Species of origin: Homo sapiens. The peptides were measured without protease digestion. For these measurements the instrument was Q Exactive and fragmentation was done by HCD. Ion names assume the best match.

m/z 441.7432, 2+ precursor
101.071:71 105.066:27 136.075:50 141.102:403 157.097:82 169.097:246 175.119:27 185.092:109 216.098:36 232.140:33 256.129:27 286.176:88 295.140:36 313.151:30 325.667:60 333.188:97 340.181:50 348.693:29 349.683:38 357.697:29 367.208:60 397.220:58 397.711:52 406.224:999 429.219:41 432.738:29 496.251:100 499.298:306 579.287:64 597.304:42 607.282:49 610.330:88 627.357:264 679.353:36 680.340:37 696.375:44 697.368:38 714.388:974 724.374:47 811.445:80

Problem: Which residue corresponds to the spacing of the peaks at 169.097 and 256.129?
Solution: The peaks are 87.032 apart, matching serine (S) with residue mass 87.032.

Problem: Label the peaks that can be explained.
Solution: y3 at 286.176, y5 at 499.298, y6 at 627.357, y7 at 714.388, y7++ at 357.697, y8 at 811.445, y8++ at 406.224, b2 at 169.097, b3 at 256.129, b6 at 597.304, y6-NH3 at 610.330, y7-H2O at 696.375, y7-NH3 at 697.368, y7-H2O++ at 348.693, y8-H2O++ at 397.220, y8-NH3++ at 397.711, a2 at 141.102, precursor-H2O++ at 432.738, int. PS-CO at 157.097, int. PS at 185.092, int. SQ at 216.098, int. PSQ-H2O at 295.140, int. PSQ at 313.151, int. SQGR at 429.219, imm(Q) at 101.071

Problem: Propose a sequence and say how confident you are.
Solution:
1) APSQGRPGL, 0.99

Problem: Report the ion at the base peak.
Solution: The identity of the m/z 406.224 peak is y8++: the last 8 residues (PSQGRPGL), charge 2+.

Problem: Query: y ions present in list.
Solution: y3, y5, y6, y7 and y8.